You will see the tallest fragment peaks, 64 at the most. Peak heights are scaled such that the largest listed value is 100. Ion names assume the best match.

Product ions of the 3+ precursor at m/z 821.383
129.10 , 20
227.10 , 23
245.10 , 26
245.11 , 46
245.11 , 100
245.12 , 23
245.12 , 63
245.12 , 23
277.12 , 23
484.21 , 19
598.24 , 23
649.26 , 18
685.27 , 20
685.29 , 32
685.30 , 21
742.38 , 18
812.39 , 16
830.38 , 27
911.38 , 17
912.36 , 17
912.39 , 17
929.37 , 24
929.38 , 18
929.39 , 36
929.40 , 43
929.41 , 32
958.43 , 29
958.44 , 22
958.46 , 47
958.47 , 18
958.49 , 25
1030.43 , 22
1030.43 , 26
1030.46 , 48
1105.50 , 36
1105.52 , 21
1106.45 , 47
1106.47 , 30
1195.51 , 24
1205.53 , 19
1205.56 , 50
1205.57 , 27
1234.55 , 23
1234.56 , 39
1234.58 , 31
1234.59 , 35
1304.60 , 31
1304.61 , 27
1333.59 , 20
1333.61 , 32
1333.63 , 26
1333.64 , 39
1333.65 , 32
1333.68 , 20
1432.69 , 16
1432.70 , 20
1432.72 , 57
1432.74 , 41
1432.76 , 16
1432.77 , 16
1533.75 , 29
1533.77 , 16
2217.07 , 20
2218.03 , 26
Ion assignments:
245.12  y2
742.38  b8
812.39  b9-17
911.38  y8-18
912.36  y8-17
929.38  y8
958.44  b10
1030.43  y9
1105.52  b11
1234.56  b12
1333.63  b13
1432.70  b14
1533.75  b15
2218.03  b21
Hits:
1) KPPSSGTSSEFEVVTPEEQNSPE	highly likely, 90%
Chemical formula: C104H160N26O43
Explained intensity: 17%
Backbone bonds with an ion: 8 of 22
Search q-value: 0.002
Protein: TNFAIP3-interacting protein 1 (TNIP1, Q15025)
Location: 115-137

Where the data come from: The specimen is from Homo sapiens. The sample: run type: fraction series; strain: IHW09023; material: HLA-homozygous B lymphoblastoid cells; medium: RPMI with 15% fetal bovine serum and sodium pyruvate; extract: HLA-DQ-bound peptides (SPVL3 antibody affinity eluate); fraction: RP-HPLC fraction 20. Digestion protocol: none (no protease). Measurements were performed with TripleTOF 5600 as the instrument.